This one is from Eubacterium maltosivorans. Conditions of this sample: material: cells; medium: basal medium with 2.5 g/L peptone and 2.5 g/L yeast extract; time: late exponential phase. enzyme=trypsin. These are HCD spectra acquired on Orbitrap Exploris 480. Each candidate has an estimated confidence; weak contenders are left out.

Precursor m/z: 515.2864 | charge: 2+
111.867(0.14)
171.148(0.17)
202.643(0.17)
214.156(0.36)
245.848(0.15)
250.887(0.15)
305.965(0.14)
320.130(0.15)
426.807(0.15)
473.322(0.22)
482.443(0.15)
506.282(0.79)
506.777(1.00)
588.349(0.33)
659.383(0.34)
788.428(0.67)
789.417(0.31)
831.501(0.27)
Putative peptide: QIEADLGRK, probability 99%
PTMs: none | Monoisotopic mass: 1028.5615 Da | Intensity explained: 65% | Bonds covered: 4 of 8 | Protein match: Histidinol dehydrogenase (hisD, A0A4P9C8V8) | Residues: 284-292 | Precursor neutral mass: 1028.558 Da | Stretches of unproven order: Q1-I2, L6-K9
Explained peaks:
473.322	y4
588.349	y5
659.383	y6
788.428	y7
214.156	a2
506.282	precursor-H2O++
506.777	precursor-NH3++